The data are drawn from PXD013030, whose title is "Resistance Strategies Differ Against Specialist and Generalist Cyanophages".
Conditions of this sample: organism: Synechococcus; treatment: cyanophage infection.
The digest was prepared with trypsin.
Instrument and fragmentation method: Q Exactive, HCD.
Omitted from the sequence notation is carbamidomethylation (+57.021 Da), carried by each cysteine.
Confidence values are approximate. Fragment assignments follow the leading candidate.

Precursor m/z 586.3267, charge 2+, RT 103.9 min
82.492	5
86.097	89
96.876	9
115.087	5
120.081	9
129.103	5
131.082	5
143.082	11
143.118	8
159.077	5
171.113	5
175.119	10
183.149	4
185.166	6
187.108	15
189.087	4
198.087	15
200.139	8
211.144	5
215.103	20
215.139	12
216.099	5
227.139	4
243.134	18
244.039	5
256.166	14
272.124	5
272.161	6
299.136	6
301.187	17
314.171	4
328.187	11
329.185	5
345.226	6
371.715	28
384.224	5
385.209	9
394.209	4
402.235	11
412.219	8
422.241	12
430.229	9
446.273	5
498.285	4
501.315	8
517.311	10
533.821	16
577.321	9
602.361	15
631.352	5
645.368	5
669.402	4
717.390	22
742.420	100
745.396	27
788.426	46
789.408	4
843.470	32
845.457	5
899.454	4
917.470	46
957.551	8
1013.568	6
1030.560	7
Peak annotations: y1 +R 175.119 | y5 517.311 | y6 +Q 645.368 | y7 +P 742.420 | y7^2+ 371.715 | y8 +T 843.470 | y8^2+ 422.241 | y10 +GL 1013.568 | b2 +GT 159.077 | b3 +G 216.099 | b4 +L 329.185 | b5 +T 430.229 | y10-H2O^2+ 498.285 | b3-H2O 198.087 | b5-H2O 412.219 | a2 131.082 | a4 301.187 | a5 402.235 | precursor-H2O^2+ 577.321 | GL-CO internal 143.118 | GL internal 171.113 | LT internal 215.139 | TGL internal 272.161 | immonium L/I 86.097
Candidates:
1. GTGLTPQTLAGR, almost certain, 99%
Mods: none
Intensity explained: 50%
Precursor neutral mass: 1170.639 Da
Residues whose order the peaks leave open: G1-T2, T8-G11